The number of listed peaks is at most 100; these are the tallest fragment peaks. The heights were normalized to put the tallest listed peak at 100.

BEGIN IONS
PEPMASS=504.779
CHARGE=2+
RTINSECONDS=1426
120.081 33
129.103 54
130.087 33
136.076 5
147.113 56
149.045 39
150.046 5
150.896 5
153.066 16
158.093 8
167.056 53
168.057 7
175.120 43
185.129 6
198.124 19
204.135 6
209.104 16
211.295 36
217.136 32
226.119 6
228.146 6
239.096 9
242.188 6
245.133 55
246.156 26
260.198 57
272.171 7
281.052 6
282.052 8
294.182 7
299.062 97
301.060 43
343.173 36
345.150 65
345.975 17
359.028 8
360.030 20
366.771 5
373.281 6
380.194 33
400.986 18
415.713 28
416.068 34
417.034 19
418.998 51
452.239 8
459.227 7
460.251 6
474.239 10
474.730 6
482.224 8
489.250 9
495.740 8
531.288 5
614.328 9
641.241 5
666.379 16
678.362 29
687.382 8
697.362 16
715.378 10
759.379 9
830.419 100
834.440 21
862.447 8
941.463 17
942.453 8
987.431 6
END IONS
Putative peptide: ARN[Deamidated]SIATFK (0.99)
Chemical formula: C44H73N13O14; Theoretical neutral mass: 1007.5400 Da; Matched intensity: 20%; Cleavages seen: 5 of 8; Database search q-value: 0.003; From protein: Large ribosomal subunit protein uL5 (rplE, Q57CS0); Residues: 76-84; Protein's organism: Brucella abortus; Stretches of unproven order: A1-R2, S4-A6
Fragment matches:
120.081,F immonium
129.103,y1-H2O
130.087,y1-NH3
147.113,y1
228.146,b2
294.182,y2
343.173,b3
460.251,y8-H2O^2+
614.328,b6
666.379,y6
687.382,a7
697.362,b7-H2O
715.378,b7
862.447,b8

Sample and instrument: Derived from Brucella abortus. Recorded for this sample: strain: 104-M; material: cells. The proteins underwent trypsin digestion. The peptides were measured on Q Exactive.